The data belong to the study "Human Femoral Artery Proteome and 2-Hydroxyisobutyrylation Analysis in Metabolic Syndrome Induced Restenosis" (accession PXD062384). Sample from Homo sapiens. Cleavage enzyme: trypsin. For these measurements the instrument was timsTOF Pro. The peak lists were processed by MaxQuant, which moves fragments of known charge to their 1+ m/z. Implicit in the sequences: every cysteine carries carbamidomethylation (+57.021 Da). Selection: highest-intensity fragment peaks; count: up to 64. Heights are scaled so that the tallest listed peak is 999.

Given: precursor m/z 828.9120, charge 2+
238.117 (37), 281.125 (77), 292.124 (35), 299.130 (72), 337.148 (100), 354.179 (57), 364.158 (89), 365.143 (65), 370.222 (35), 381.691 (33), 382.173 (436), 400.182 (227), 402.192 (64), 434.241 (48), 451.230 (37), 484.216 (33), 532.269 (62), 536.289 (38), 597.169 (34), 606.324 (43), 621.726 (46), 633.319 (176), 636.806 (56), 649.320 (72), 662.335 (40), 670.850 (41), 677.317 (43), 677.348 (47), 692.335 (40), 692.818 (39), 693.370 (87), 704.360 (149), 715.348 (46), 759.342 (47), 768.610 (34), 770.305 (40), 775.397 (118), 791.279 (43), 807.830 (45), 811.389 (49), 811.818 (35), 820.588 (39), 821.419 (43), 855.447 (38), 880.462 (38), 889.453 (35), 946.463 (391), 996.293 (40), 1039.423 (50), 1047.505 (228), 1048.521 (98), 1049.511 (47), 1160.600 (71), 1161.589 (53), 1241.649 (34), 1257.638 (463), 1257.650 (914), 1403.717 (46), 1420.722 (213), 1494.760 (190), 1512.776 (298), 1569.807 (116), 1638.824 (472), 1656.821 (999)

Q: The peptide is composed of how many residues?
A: Its length is 17 residues.

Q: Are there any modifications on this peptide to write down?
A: No modification to report.

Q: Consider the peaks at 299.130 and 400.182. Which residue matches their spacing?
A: A residue mass of 101.048, that of threonine (T), matches the observed gap of 101.052.

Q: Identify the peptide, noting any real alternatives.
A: SGPGTPLTGNAATEEVR (0.99)

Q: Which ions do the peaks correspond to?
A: y4 at 532.269, y5 at 633.319, y6 at 704.360, y7 at 775.397, y8 at 889.453, y9 at 946.463, y10 at 1047.505, y11 at 1160.600, y12 at 1257.638, y15 at 1512.776, y16 at 1569.807, b4 at 299.130, b5 at 400.182, y13-H2O 2+ at 670.850, y15-H2O at 1494.760, b4-H2O at 281.125, b5-H2O at 382.173, b8-H2O at 693.370, p at 1656.821

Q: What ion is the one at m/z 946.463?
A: m/z 946.463 is assigned as y9, that is, the last 9 residues (GNAATEEVR), charge 1+.

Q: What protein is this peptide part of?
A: Collagen alpha-1(XII) chain (COL12A1, Q99715), residues 798 to 814.

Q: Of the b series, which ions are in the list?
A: b4 and b5.